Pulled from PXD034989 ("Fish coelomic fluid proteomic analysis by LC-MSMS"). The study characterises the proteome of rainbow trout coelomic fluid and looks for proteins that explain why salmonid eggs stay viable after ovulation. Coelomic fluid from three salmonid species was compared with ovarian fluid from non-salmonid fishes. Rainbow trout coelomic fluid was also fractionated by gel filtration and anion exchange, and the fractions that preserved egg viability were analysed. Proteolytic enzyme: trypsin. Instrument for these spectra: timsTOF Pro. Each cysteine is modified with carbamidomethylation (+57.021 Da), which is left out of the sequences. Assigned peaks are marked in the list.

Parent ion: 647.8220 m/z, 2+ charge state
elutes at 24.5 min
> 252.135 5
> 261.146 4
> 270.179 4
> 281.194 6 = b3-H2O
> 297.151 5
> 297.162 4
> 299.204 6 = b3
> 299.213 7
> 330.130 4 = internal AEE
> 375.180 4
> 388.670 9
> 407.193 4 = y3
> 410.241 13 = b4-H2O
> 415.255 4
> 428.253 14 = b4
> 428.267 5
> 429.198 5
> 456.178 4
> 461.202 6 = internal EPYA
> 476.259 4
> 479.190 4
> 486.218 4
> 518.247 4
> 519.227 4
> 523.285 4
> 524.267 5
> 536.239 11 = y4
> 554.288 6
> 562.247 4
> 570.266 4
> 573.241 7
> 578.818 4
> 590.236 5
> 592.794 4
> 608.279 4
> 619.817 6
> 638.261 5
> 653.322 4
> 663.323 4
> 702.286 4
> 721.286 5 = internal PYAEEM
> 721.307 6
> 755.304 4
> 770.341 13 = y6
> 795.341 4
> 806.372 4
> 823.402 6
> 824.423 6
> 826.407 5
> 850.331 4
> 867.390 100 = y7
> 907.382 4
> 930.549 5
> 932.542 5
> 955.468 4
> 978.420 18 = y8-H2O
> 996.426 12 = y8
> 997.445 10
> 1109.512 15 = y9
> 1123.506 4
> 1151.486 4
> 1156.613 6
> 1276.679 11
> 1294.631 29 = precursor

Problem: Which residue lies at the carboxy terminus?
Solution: Residue: lysine (K).

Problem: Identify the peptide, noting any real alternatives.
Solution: GKLEPYAEEMK
Conf.: 99%
Other contenders: none in contention

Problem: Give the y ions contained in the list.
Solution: y3, y4, y6, y7, y8 and y9.

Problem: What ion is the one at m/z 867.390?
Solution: m/z 867.390 is identified as y7, representing the last 7 residues (PYAEEMK), charge 1+.

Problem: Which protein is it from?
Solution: Apolipoprotein A-IV (LOC110510198, A0A8C7M2P1, Oncorhynchus mykiss), residues 127 to 137 (not unique: other genes encoding it, 7).